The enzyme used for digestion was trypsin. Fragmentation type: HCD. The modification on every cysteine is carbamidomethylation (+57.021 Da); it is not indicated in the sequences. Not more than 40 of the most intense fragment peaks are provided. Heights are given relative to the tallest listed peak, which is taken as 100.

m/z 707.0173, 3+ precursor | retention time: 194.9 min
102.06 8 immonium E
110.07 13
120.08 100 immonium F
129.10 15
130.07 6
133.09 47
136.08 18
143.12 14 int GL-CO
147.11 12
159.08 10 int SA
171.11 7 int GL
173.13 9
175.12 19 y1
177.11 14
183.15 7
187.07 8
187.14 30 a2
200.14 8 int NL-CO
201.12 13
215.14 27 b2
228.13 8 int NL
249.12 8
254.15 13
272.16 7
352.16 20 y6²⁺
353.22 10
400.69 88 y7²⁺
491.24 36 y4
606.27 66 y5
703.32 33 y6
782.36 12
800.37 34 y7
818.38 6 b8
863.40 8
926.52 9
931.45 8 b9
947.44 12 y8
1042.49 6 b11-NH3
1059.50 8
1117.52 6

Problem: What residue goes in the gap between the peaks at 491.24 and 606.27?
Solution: Observed difference: 115.03. Matching residue: asparagine (N) with deamidation. Residue mass: 115.03.

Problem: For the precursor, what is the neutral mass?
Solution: The expression (m/z − 1.00728) × 3 evaluates to 2118.030 Da.

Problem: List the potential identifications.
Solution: TLMSAEANLAGLFPPN[+0.9840]GMQR
Certainty: 98%
Other contenders: n/a